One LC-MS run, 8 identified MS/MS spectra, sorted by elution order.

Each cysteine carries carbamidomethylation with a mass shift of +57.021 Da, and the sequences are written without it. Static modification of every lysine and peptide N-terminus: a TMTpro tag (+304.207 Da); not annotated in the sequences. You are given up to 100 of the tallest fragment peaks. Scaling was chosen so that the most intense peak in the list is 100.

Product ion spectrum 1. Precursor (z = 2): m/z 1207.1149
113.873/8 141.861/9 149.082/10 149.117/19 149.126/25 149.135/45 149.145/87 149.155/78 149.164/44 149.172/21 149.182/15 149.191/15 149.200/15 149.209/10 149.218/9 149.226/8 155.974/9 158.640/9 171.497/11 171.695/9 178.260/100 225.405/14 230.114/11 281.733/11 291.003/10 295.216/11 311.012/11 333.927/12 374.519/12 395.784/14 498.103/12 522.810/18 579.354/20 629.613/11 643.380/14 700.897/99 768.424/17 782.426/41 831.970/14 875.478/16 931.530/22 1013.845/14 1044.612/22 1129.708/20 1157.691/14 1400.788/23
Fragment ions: 931.530 (b(6)), 1044.612 (b(7) +L), 1157.691 (b(8) +L), 643.380 (b(9)^2 +Q), 1400.788 (b(10) +D), 700.897 (b(10)^2), 782.426 (b(11)^2 +Y), 831.970 (b(12)^2 +V), 875.478 (b(13)^2 +S), 1129.708 (a(8))
Proposed peptide: RAEAQALLQDYVSTQSAEE (fairly confident)
Theoretical neutral mass: 2412.2093 Da | Mass error: +2.4 ppm | Cleavages seen: 8 of 18

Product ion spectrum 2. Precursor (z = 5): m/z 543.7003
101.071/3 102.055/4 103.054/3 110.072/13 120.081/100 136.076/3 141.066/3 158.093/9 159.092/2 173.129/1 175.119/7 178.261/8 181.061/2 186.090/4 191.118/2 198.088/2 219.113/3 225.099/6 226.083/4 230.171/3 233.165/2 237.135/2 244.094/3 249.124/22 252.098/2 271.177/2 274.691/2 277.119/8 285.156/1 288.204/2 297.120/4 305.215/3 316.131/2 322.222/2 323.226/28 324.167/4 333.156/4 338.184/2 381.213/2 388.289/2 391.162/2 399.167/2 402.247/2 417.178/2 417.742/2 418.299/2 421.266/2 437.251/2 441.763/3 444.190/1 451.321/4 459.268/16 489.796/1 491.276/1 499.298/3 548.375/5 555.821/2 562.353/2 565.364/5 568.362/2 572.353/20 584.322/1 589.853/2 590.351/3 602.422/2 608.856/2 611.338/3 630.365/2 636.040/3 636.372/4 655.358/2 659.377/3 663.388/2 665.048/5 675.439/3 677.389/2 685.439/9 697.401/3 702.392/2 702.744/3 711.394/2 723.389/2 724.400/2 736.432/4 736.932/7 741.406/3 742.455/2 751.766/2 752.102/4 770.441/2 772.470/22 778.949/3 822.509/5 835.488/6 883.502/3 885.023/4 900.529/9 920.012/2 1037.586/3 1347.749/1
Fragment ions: 175.119 (y(1) +R), 288.204 (y(2) +I), 402.247 (y(3) +N), 459.268 (y(4) +G), 572.353 (y(5) +L), 685.439 (y(6) +L), 772.470 (y(7) +S), 900.529 (y(8) +Q), 1037.586 (y(9) +H), 158.093 (y(1)-NH3), 271.177 (y(2)-NH3), 883.502 (y(8)-NH3), 441.763 (y(8)-H2O^2), 1347.749 (y(12)-H2O), 724.400 (y(13)-NH3^2), 723.389 (b(10)-NH3^2), 191.118 (AF-CO internal), 219.113 (AF internal), 225.099 (SH internal), 226.083 (EN-H2O internal), 237.135 (HV internal), 244.094 (EN internal), 285.156 (LGN internal), 324.167 (SHV internal), 333.156 (NAF internal), 338.184 (LSH internal), 437.251 (LSHV internal), 101.071 (imm Q), 102.055 (imm E), 110.072 (imm H), 120.081 (imm F), 305.215 (cleaved tag)
Proposed peptide: FENAFLSHVISQHQSLLGNIR (fairly confident)
Theoretical neutral mass: 2713.4625 Da | Mass error: +1.0 ppm | Cleavages seen: 9 of 20

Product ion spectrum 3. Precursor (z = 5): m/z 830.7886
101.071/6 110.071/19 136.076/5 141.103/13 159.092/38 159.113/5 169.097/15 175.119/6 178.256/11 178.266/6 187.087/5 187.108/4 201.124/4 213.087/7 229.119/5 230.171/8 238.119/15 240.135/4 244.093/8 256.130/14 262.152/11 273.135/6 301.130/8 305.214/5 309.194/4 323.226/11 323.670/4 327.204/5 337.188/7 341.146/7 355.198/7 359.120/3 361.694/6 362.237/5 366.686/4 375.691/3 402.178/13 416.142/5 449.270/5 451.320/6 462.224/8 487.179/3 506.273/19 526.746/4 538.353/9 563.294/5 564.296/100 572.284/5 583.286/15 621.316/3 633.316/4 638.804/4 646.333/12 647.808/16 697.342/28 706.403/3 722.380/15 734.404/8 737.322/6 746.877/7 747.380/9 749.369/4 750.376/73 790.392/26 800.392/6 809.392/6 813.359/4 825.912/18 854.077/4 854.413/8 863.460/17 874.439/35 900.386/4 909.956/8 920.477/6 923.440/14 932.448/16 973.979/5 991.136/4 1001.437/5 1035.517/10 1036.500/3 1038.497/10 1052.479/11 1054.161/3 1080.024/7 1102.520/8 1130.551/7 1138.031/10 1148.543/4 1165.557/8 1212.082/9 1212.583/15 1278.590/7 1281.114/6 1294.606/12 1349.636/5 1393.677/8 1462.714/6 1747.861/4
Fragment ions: 175.119 (y(1) +R), 262.152 (y(2) +S), 506.273 (y(4) +PF), 362.237 (b(1) +G), 449.270 (b(2) +S), 564.296 (b(3) +D), 750.376 (b(4) +W), 863.460 (b(5) +L), 920.477 (b(6) +G), 1035.517 (b(7) +D), 1278.590 (b(9) +QD), 1349.636 (b(10) +A), 1462.714 (b(11) +I), 800.392 (b(12)^2 +H), 646.333 (y(6)-CH4SO), 809.392 (y(7)-CH4SO), 923.440 (y(8)-CH4SO), 1052.479 (y(9)-CH4SO), 1294.606 (y(11)-CH4SO), 1393.677 (y(12)-CH4SO), 1747.861 (y(16)-CH4SO), 722.380 (a(4)), 238.119 (PAS-H2O internal), 240.135 (APA internal), 256.130 (PAS internal), 355.198 (PASV internal), 359.120 (DQD internal), 416.142 (GDQD internal), 101.071 (imm Q), 110.071 (imm H), 136.076 (imm Y), 159.092 (imm W), 305.214 (cleaved tag)
Proposed peptide: GSDWLGDQDAIHYM[Oxidation]TEQAPASVVELENYGM[Oxidation]PFSR (fairly confident)
Theoretical neutral mass: 4148.9057 Da | Mass error: +0.2 ppm | Cleavages seen: 14 of 33

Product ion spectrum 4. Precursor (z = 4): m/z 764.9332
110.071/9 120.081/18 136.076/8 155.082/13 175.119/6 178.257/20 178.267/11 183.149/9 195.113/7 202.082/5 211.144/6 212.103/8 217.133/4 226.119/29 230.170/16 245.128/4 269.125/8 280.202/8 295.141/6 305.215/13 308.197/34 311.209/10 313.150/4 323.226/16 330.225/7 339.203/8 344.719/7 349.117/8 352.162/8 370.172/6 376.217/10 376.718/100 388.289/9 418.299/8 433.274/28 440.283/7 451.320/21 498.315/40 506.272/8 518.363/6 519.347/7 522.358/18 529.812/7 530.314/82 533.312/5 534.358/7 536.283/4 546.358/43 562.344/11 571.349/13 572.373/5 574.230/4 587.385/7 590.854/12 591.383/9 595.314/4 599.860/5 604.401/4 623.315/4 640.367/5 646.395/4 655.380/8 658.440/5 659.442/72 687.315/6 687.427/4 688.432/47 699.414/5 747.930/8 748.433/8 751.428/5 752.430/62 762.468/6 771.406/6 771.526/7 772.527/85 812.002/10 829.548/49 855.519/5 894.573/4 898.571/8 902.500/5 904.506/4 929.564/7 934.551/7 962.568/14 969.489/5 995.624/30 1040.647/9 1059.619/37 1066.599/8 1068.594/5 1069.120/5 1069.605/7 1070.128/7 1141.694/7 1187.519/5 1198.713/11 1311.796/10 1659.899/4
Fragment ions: 655.380 (y(3) +GKM[Oxidation]), 752.430 (y(4) +P), 376.718 (y(4)^2), 962.568 (y(6) +PL), 1059.619 (y(7) +P), 530.314 (y(7)^2), 699.414 (y(11)^2), 433.274 (b(1) +Q), 546.358 (b(2) +I), 659.442 (b(3) +L), 772.527 (b(4) +L), 829.548 (b(5) +G), 1040.647 (b(7) +PN), 1141.694 (b(8) +T), 1198.713 (b(9) +G), 1311.796 (b(10) +L), 1659.899 (b(14)), 534.358 (y(2)-CH4SO), 591.383 (y(3)-CH4SO), 688.432 (y(4)-CH4SO), 344.719 (y(4)-CH4SO^2), 898.571 (y(6)-CH4SO), 995.624 (y(7)-CH4SO), 498.315 (y(7)-CH4SO^2), 518.363 (a(2)), 155.082 (GP internal), 183.149 (LP-CO internal), 195.113 (PP internal), 202.082 (SGG internal), 211.144 (LP internal), 212.103 (PN internal), 226.119 (PGA internal), 269.125 (GPN internal), 295.141 (PNT-H2O internal), 308.197 (LPP internal), 313.150 (PNT internal), 339.203 (PGAL internal), 349.117 (SGGM[Oxidation] internal), 370.172 (GPNT internal), 533.312 (PGALPP internal), 587.385 (PGK internal), 894.573 (PPLPGK internal), 305.215 (cleaved tag)
Proposed peptide: QILLGPNTGLSGGM[Oxidation]PGALPPLPGKM[Oxidation] (confident)
Theoretical neutral mass: 3055.7059 Da | Mass error: -0.7 ppm | Cleavages seen: 14 of 24

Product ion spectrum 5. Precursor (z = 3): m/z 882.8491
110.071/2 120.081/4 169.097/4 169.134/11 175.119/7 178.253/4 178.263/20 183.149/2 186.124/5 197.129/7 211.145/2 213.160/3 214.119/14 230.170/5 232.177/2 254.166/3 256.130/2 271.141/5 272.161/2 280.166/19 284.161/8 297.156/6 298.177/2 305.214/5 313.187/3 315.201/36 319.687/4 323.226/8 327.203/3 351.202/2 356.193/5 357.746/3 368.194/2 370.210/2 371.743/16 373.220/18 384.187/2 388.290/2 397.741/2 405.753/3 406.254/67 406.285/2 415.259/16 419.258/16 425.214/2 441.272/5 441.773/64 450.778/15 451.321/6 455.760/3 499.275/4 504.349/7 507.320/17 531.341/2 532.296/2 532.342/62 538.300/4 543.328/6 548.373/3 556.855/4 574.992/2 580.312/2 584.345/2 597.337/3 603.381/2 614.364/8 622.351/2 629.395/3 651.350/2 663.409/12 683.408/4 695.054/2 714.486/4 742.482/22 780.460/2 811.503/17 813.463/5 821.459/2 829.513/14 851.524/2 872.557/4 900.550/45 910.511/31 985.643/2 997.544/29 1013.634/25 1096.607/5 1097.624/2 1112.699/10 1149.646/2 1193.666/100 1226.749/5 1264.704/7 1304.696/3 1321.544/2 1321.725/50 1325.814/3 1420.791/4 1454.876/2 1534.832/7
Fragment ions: 175.119 (y(1) +R), 373.220 (y(3) +PT), 543.328 (y(5) +GL), 614.364 (y(6) +A), 813.463 (y(8) +AQ), 910.511 (y(9) +P), 455.760 (y(9)^2), 997.544 (y(10) +S), 499.275 (y(10)^2), 1096.607 (y(11) +V), 1193.666 (y(12) +P), 597.337 (y(12)^2), 1264.704 (y(13) +A), 1321.725 (y(14) +G), 1420.791 (y(15) +V), 1534.832 (y(16) +N), 419.258 (b(1) +N), 532.342 (b(2) +L), 629.395 (b(3) +P), 742.482 (b(4) +I), 829.513 (b(5) +S), 900.550 (b(6) +A), 1013.634 (b(7) +L), 1112.699 (b(8) +V), 1226.749 (b(9) +N), 1325.814 (b(10) +V), 356.193 (y(3)-NH3), 1304.696 (y(14)-NH3), 811.503 (b(5)-H2O), 504.349 (a(2)), 714.486 (a(4)), 872.557 (a(6)), 985.643 (a(7)), 169.097 (AP internal), 169.134 (PV-CO internal), 183.149 (LP-CO internal), 186.124 (VN-CO internal), 197.129 (PV internal), 211.145 (LP internal), 213.160 (LV internal), 214.119 (VN internal), 256.130 (SPA internal), 271.141 (NVG internal), 272.161 (ISA internal), 280.166 (PIS-H2O internal), 284.161 (PVS internal), 297.156 (PAQ internal), 298.177 (PIS internal), 313.187 (VNV internal), 327.203 (LVN internal), 368.194 (PAQA internal), 370.210 (VNVG internal), 384.187 (SPAQ internal), 425.214 (PAQAG internal), 538.300 (PAQAGL internal), 580.312 (PVSPAQ internal), 305.214 (cleaved tag)
Proposed peptide: NLPISALVNVGAPVSPAQAGLPTR (confident)
Theoretical neutral mass: 2645.5189 Da | Mass error: +2.5 ppm | Cleavages seen: 20 of 23

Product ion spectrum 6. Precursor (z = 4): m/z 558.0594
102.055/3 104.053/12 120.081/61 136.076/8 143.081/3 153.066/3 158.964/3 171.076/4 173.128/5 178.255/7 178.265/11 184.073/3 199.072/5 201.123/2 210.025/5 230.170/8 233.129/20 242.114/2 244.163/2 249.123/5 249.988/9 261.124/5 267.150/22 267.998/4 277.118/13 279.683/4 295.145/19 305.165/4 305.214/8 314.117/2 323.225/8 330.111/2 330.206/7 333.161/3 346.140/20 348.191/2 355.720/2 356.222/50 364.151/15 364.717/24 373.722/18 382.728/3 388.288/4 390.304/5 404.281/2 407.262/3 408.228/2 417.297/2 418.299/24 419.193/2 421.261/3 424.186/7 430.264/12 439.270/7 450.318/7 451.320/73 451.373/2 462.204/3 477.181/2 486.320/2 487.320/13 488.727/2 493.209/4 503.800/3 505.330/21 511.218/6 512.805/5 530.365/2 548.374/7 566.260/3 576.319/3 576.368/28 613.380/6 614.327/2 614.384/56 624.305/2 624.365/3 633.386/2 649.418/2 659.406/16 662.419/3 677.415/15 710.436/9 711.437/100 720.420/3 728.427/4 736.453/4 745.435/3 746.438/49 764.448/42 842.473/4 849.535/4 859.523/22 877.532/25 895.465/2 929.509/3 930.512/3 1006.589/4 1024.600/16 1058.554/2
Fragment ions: 451.320 (y(1) +K), 614.384 (y(2) +Y), 711.437 (y(3) +P), 356.222 (y(3)^2), 842.473 (y(4) +M), 929.509 (y(5) +S), 1058.554 (y(6) +E), 418.299 (b(1) +I), 505.330 (b(2) +S), 576.368 (b(3) +A), 677.415 (b(4) +T), 764.448 (b(5) +S), 877.532 (b(6) +I), 1024.600 (b(7) +F), 487.320 (b(2)-H2O), 659.406 (b(4)-H2O), 746.438 (b(5)-H2O), 859.523 (b(6)-H2O), 1006.589 (b(7)-H2O), 390.304 (a(1)), 548.374 (a(3)), 649.418 (a(4)), 736.453 (a(5)), 849.535 (a(6)), 173.128 (SI-CO internal), 201.123 (SI internal), 233.129 (PY-CO internal), 249.123 (FE-CO internal), 261.124 (PY internal), 267.150 (FF-CO internal), 277.118 (FE internal), 295.145 (FF internal), 346.140 (FES-H2O internal), 348.191 (SIF internal), 364.151 (FES internal), 408.228 (IFF internal), 424.186 (FFE internal), 511.218 (FFES internal), 102.055 (imm E), 104.053 (imm M), 120.081 (imm F), 136.076 (imm Y), 305.214 (cleaved tag), 930.512 (y(5) M+1)
Proposed peptide: ISATSIFFESMPYK (confident)
Theoretical neutral mass: 2228.2048 Da | Mass error: +1.6 ppm | Cleavages seen: 13 of 13

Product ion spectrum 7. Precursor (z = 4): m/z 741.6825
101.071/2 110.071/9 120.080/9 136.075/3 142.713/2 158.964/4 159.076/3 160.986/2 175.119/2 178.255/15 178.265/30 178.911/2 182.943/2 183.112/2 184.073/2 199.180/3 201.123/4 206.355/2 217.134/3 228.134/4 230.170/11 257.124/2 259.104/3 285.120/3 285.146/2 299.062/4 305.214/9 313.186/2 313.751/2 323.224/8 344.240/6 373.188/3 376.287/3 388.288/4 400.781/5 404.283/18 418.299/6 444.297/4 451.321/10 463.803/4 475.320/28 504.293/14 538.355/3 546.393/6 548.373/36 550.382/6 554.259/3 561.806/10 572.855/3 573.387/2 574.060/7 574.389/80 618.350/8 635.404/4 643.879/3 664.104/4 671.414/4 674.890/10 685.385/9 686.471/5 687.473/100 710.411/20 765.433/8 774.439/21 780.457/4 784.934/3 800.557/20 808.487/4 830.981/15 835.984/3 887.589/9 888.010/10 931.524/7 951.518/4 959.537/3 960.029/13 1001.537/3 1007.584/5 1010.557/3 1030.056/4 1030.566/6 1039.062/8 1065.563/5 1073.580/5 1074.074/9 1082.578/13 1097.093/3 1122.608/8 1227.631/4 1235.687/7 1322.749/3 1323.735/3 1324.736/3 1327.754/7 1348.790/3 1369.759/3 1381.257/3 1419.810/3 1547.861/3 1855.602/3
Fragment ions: 451.321 (y(1) +K), 548.373 (y(2) +P), 1007.584 (y(6)), 504.293 (y(6)^2), 1122.608 (y(7) +D), 561.806 (y(7)^2), 1235.687 (y(8) +I), 618.350 (y(8)^2), 1348.790 (y(9) +L), 674.890 (y(9)^2), 1419.810 (y(10) +A), 710.411 (y(10)^2), 1547.861 (y(11) +Q), 774.439 (y(11)^2), 830.981 (y(12)^2 +L), 888.010 (y(13)^2 +N), 931.524 (y(14)^2 +S), 960.029 (y(15)^2 +G), 1010.557 (y(16)^2 +T), 1039.062 (y(17)^2 +G), 1082.578 (y(18)^2 +S), 404.283 (b(1) +V), 475.320 (b(2) +A), 574.389 (b(3) +V), 687.473 (b(4) +L), 800.557 (b(5) +I), 887.589 (b(6) +S), 765.433 (y(11)-H2O^2), 951.518 (y(15)-NH3^2), 1030.056 (y(17)-H2O^2), 1073.580 (y(18)-H2O^2), 1074.074 (y(18)-NH3^2), 376.287 (a(1)), 546.393 (a(3)), 159.076 (GT internal), 183.112 (IS-H2O internal), 201.123 (IS internal), 228.134 (NL internal), 259.104 (GSN internal), 313.186 (LQA internal), 101.071 (imm Q), 305.214 (cleaved tag), 1030.566 (y(17)-H2O^2 M+1)
Proposed peptide: VAVLISGTGSNLQALIDSTRDPK (confident)
Theoretical neutral mass: 2962.6948 Da | Mass error: +2.0 ppm | Cleavages seen: 19 of 22

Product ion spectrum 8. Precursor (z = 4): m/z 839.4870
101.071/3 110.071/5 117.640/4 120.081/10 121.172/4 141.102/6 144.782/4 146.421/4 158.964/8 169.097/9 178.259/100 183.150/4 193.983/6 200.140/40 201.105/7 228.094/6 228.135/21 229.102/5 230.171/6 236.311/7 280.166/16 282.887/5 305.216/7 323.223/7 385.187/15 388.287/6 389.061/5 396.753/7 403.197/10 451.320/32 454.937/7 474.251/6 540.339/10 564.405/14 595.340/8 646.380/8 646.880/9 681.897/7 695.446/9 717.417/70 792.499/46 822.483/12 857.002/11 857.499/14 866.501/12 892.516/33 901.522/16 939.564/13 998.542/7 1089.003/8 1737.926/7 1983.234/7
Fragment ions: 451.320 (y(1) +K), 564.405 (y(2) +L), 695.446 (y(3) +M), 792.499 (y(4) +P), 396.753 (y(4)^2), 939.564 (y(5) +F), 540.339 (b(5)^2), 646.380 (b(7)^2 +PD), 681.897 (b(8)^2 +A), 717.417 (b(9)^2 +A), 822.483 (b(11)^2 +PL), 901.522 (b(13)^2 +SA), 857.002 (b(12)-H2O^2), 892.516 (b(13)-H2O^2), 141.102 (AP-CO internal), 169.097 (AP internal), 201.105 (PM-CO internal), 229.102 (PM internal), 403.197 (PAFS internal), 120.081 (imm F), 305.216 (cleaved tag), 646.880 (b(7)^2 M+1), 857.499 (b(12)-H2O^2 M+1)
Proposed peptide: VGKGEPDAAPLSAPAFSLVFPMLK (fairly confident)
Theoretical neutral mass: 3353.9243 Da | Mass error: -1.6 ppm | Cleavages seen: 11 of 23

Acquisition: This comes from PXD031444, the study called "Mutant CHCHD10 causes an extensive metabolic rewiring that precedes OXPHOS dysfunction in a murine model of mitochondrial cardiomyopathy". Sample: Mus musculus. Experimental condition: material: heart. Proteins were subjected to digestion with trypsin. The peptide ions were fragmented by HCD; the mass spectrometer was Orbitrap Fusion Lumos.